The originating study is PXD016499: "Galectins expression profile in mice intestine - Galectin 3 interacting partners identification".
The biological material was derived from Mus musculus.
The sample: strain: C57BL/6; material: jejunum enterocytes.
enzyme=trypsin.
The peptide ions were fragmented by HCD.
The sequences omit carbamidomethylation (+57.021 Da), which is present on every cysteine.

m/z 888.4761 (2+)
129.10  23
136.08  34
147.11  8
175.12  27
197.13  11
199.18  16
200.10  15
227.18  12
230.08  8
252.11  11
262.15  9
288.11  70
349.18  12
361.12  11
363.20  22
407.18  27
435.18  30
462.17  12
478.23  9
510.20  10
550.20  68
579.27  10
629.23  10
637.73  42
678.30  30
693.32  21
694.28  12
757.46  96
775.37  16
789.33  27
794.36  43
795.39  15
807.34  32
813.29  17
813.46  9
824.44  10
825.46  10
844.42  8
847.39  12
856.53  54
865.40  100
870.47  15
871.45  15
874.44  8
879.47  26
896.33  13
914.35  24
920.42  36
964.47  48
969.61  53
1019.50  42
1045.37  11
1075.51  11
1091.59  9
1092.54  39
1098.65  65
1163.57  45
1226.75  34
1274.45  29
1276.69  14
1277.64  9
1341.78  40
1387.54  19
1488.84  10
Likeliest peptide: none found